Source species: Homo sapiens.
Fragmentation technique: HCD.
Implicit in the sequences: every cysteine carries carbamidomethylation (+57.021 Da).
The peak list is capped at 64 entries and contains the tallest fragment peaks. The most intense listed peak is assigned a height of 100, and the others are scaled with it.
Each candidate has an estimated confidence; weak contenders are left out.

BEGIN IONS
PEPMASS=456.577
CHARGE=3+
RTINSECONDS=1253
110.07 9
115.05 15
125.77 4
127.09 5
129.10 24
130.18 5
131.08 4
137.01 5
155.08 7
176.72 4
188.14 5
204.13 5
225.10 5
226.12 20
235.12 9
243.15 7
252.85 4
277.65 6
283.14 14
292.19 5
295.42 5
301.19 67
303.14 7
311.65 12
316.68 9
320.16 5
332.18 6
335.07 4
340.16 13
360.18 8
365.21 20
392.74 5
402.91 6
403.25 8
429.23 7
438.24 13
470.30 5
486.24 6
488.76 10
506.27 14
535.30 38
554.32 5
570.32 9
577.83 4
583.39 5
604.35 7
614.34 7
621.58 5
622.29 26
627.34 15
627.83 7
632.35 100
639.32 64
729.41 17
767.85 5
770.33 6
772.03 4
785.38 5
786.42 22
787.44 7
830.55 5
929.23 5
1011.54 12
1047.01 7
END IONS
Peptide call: GGNKPQGPPPHPGK, 0.99
Modified residues: none
Calculated monoisotopic mass: 1366.7106 Da
Share of listed intensity explained: 76%
Taxon: Homo sapiens
Precursor neutral mass: 1366.709 Da
Order not fixed by the main ion series: P5-Q6, G13-K14
Labelled peaks:
| m/z | ion |
|---|---|
| 110.07 | H immonium |
| 115.05 | b2 |
| 127.09 | int(GP-CO) |
| 129.10 | y1-H2O |
| 155.08 | int(GP) |
| 204.13 | y2 |
| 226.12 | int(PQ) |
| 235.12 | int(PH) |
| 243.15 | int(NK) |
| 283.14 | b6-NH3++ |
| 301.19 | y3 |
| 311.65 | b7-NH3++ |
| 316.68 | y6++ |
| 320.16 | b7++ |
| 340.16 | b4-NH3 |
| 360.18 | b8-NH3++ |
| 365.21 | y7++ |
| 429.23 | int(PPPH) |
| 438.24 | y4 |
| 486.24 | int(PPHPG) |
| 506.27 | y10++ |
| 535.30 | y5 |
| 570.32 | y11++ |
| 622.29 | b7-NH3 |
| 627.34 | y12++ |
| 632.35 | y6 |
| 639.32 | b7 |
| 729.41 | y7 |
| 786.42 | y8 |
| 1011.54 | y10 |